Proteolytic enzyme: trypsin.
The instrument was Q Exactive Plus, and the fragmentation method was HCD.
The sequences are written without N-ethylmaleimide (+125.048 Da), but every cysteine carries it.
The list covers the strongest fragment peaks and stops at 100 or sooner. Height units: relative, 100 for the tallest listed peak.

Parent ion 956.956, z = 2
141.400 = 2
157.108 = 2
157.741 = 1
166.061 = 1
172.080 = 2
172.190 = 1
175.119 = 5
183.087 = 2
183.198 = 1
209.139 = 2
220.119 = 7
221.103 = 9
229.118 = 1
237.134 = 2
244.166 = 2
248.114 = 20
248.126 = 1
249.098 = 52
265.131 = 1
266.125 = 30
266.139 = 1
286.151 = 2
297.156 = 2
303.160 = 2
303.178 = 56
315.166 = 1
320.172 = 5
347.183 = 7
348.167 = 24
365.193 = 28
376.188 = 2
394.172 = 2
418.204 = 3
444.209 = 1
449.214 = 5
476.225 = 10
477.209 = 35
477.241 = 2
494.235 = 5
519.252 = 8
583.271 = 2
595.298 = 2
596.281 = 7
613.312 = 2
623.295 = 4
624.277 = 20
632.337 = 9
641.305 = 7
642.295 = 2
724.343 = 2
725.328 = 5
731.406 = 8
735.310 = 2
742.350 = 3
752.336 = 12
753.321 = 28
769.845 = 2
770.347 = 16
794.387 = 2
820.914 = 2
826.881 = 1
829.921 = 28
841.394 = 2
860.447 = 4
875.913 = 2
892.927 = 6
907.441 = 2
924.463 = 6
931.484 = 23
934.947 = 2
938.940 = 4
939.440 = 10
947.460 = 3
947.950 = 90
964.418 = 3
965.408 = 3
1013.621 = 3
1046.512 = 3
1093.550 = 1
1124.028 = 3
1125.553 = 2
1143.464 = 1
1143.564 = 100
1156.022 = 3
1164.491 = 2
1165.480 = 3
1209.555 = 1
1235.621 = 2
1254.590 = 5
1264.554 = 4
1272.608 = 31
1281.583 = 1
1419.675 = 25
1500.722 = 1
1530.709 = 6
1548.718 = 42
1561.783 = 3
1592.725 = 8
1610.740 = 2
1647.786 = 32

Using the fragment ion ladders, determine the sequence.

Neutral mass 1911.897 Da (precursor m/z 956.956, 2+).

The y-ion series, read from the C-terminus, with a start of 19.018 (water plus a proton):
y1 175.119: +156.101 = R
y2 303.178: +128.059 = Q
y3 418.204: +115.026 = D
y4 519.252: +101.048 = T
y5 632.337: +113.085 = L/I
y6 731.406: +99.069 = V
y7 860.447: +129.041 = E
y8 931.484: +71.037 = A
y9 1046.512: +115.028 = D
y10 1143.564: +97.052 = P
y11 1272.608: +129.044 = E
y12 1419.675: +147.067 = F
y13 1548.718: +129.043 = E
y14 1647.786: +99.068 = V
MH+ - last y ion: 265.12 = tentatively H + Q, order unknown

b series from the N-terminal end, starting value H+ (1.007):
b2 266.125: +265.118 = tentatively H + Q, order unknown
b3 365.193: +99.068 = V
b4 494.235: +129.042 = E
b5 641.305: +147.070 = F
b6 770.347: +129.042 = E
b? 1281.583: +511.236 = a stretch of undetermined residues
b? 1610.740: +329.157 = a stretch of undetermined residues
What is left from the last b ion to MH+ less water: 284.15 = tentatively Q + R, order unknown

Result: [265.118 Da]VEFEPDAEVLTDQR, incomplete where a mass is shown. Mass does not tell L from I, so L stands for either.

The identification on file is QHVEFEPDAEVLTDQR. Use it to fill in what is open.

- QH: calculated 265.117, observed 265.118
Peptide mass: 1911.896 Da (calculated).

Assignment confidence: 0.99
Ion assignments: y1 175.12; y2 303.18; y3 418.20; y4 519.25; y5 632.34; y6 731.41; y7 860.45; y8 931.48; y9 1046.51; y10 1143.56; y11 1272.61; y12 1419.68; y13 1548.72; y14 1647.79; y15++ 892.93; b2 266.13; b3 365.19; b4 494.24; b5 641.31; b6 770.35; b11 1281.58; b14 1610.74; y1-H2O 157.11; y2-NH3 286.15; y10-H2O 1125.55; y11-H2O 1254.59; y13-H2O 1530.71; b2-H2O 248.11; b2-NH3 249.10; b3-H2O 347.18; b3-NH3 348.17; b4-H2O 476.23; b4-NH3 477.21; b5-H2O 623.30; b5-NH3 624.28; b6-H2O 752.34; b6-NH3 753.32; b8-H2O 964.42; b8-NH3 965.41; b10-H2O 1164.49; b10-NH3 1165.48; b11-NH3 1264.55; b14-H2O 1592.73; a5 613.31; a6 742.35; prec-H2O++ 947.95; int. HV-CO 209.14; int. VE 229.12; int. HV 237.13; int. VEF 376.19